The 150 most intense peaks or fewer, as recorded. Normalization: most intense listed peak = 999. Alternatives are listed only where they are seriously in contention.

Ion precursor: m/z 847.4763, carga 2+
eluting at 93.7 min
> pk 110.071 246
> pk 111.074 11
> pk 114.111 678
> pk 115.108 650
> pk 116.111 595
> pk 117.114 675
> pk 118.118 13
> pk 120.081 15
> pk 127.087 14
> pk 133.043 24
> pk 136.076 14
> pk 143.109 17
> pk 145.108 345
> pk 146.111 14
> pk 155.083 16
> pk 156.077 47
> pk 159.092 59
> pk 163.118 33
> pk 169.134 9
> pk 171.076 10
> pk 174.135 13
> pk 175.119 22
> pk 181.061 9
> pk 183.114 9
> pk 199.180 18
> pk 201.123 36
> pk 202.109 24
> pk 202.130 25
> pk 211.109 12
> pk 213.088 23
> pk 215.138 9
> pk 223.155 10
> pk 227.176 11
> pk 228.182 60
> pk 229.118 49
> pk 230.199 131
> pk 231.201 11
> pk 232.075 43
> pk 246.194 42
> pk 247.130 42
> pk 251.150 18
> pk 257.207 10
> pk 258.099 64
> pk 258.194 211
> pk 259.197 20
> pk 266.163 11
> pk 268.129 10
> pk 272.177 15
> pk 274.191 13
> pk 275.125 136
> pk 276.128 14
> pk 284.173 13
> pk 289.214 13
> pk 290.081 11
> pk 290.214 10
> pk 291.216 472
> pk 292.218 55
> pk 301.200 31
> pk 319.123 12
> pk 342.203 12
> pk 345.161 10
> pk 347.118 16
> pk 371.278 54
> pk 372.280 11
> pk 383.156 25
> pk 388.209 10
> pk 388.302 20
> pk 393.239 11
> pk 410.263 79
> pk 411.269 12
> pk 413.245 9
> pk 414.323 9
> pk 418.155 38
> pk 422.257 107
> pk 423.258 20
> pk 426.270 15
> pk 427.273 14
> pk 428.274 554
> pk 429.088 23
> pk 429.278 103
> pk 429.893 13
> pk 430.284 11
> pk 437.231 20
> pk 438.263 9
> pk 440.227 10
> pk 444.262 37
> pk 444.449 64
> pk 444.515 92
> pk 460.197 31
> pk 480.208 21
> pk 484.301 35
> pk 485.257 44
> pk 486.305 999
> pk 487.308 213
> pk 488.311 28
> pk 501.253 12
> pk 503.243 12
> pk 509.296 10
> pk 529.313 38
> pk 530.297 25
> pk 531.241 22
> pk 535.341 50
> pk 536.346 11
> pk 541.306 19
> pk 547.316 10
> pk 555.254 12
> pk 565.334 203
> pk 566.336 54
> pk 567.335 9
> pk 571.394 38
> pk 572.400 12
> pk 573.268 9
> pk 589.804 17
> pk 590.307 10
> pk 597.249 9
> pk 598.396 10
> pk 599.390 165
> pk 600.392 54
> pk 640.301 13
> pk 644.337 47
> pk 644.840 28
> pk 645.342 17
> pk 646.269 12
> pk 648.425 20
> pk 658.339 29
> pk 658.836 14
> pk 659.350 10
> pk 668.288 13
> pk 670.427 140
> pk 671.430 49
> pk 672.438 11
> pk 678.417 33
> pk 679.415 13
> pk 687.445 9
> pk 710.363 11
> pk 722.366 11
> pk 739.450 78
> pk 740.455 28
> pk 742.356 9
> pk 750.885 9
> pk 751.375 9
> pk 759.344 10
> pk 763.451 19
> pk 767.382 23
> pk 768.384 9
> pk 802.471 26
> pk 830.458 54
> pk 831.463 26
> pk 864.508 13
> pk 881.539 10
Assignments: [(291.216, "y1"), (428.274, "y2"), (565.334, "y3"), (678.417, "y4"), (258.194, "b1"), (371.278, "b2"), (486.305, "b3"), (599.390, "b4"), (670.427, "b5"), (830.458, "b6"), (274.191, "y1-NH3"), (410.263, "y2-H2O"), (547.316, "y3-H2O"), (230.199, "a1"), (571.394, "a4"), (802.471, "a6"), (201.123, "internal-LD-CO"), (223.155, "internal-IH-CO"), (229.118, "internal-LD"), (232.075, "internal-AC[Carbamidomethyl]"), (247.130, "internal-HH-CO"), (251.150, "internal-IH"), (275.125, "internal-HH"), (319.123, "internal-C[Carbamidomethyl]W-CO"), (342.203, "internal-LDI"), (345.161, "internal-IAC[Carbamidomethyl]"), (347.118, "internal-C[Carbamidomethyl]W"), (388.209, "internal-IHH"), (413.245, "internal-LDIA"), (418.155, "internal-AC[Carbamidomethyl]W"), (437.231, "internal-WIH"), (460.197, "internal-C[Carbamidomethyl]WI"), (531.241, "internal-IAC[Carbamidomethyl]W"), (110.071, "imm. H"), (133.043, "imm. C(cam)"), (159.092, "imm. W"), (145.108, "intact tag"), (114.111, "reporter ion"), (115.108, "reporter ion"), (116.111, "reporter ion"), (117.114, "reporter ion"), (111.074, "imm. H 13C"), (118.118, "reporter ion 13C"), (146.111, "intact tag 13C"), (231.201, "a1 13C"), (259.197, "b1 13C"), (276.128, "internal-HH 13C"), (292.218, "y1 13C"), (372.280, "b2 13C"), (411.269, "y2-H2O 13C"), (429.278, "y2 13C"), (430.284, "y2 13C2"), (487.308, "b3 13C"), (488.311, "b3 13C2"), (566.336, "y3 13C"), (567.335, "y3 13C2"), (572.400, "a4 13C"), (600.392, "b4 13C"), (671.430, "b5 13C"), (672.438, "b5 13C2"), (679.415, "y4 13C"), (831.463, "b6 13C")]
Best match: [iTRAQ4plex]-LLDIAC[Carbamidomethyl]WIHHK[iTRAQ4plex]
Confidence: 99%
Modified residues: an iTRAQ 4-plex tag on the N-terminus, carbamidomethylation on C6 and an iTRAQ 4-plex tag on K11; Molecular formula: C73[13C]6H124N20[15N]2O17S; Monoisotopic mass: 1692.9378 Da; Explained intensity: 80%; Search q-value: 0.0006; From protein: Cathepsin D (CTSD, P07339); Residues: 112-122; Precursor neutral mass: 1692.938 Da

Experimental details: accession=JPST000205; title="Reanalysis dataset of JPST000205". organism=Homo sapiens. Quantitative proteomics comparing a metastatic clone of the colorectal cancer cell line HCT116 with its non-metastatic parent clone. Samples were iTRAQ 4-plex labelled (metastatic: 116/117. The sample: strain: HCT116; material: cells; health: colorectal cancer; itraq mix: metastatic clone (116, 117) vs non-metastatic parent clone (114, 115). Digested with trypsin. Which instrument? LTQ Orbitrap Velos.